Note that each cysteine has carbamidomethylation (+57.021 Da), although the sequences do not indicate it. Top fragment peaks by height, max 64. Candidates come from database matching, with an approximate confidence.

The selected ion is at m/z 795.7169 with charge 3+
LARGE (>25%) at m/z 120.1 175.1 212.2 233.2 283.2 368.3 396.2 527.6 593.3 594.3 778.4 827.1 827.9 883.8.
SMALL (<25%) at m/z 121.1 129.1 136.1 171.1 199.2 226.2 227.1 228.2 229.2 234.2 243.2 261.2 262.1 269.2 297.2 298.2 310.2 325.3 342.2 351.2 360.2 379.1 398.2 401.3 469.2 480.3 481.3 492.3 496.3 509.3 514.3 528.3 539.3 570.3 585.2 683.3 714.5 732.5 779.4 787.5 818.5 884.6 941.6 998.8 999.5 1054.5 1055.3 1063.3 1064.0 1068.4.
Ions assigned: y1 +R at 175.1 | y4 +HLN at 539.3 | y8 2+ at 527.6 | y9 2+ +D at 585.2 | y12 2+ +EEE at 778.4 | y13 2+ +P at 827.1 | y14 2+ +L at 883.8 | y16 2+ +DD at 998.8 | y17 2+ +E at 1063.3 | b2 +FL at 261.2 | b2-H2O at 243.2 | a2 at 233.2 | imm(F) at 120.1
Best match: FLEDDLPEEEDKRTEHLNR, probability 99%
Mods: none; Calculated mass: 2384.1244 Da; Error: +1.9 ppm; Cleavages seen: 9 of 18; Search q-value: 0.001; Protein's organism: Salmonella phage; Neutral mass: 2384.129 Da; Order taken from the database: F1-L2, K12-E15, H16-N18

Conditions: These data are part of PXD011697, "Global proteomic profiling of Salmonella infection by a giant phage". In terms of species, the sample is from Salmonella phage SPN3US. Experimental condition: material: cells; medium: M9CA medium with glucose. Enzyme: trypsin. The mass spectrometer was Orbitrap Fusion Lumos. Fragment masses are of low resolution, good to about 0.5 m/z.